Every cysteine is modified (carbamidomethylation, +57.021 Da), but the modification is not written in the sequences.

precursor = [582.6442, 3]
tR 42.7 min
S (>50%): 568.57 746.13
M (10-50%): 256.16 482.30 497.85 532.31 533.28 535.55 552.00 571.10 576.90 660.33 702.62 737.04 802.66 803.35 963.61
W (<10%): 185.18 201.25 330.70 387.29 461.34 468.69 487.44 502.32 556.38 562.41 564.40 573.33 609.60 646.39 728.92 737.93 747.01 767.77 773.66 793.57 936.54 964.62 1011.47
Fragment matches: 461.34: y4, 532.31: y5, 660.33: y6, 330.70: y6++, 552.00: y10++, 609.60: y11++, 702.62: y13++, 468.69: y13+++, 746.13: y14++, 497.85: y14+++, 802.66: y15++, 535.55: y15+++, 256.16: b2, 487.44: b9++, 737.04: y14-H2O++, 793.57: y15-H2O++, 576.90: parent-H2O+++
Ranked matches:
1. [+43.0058]-VLSGEDKSNIKAAWGK, fair, 75%

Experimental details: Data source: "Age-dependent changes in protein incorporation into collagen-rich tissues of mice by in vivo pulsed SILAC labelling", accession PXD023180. The sample is from Mus musculus. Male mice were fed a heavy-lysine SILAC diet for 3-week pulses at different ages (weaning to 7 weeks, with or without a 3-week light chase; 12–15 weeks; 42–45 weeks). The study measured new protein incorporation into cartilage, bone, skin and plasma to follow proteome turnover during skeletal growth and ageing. Sample conditions: treatment: pulsed SILAC heavy lysine diet. enzyme=trypsin. Acquired with CID fragmentation. Fragment masses are of low resolution, good to about 0.5 m/z.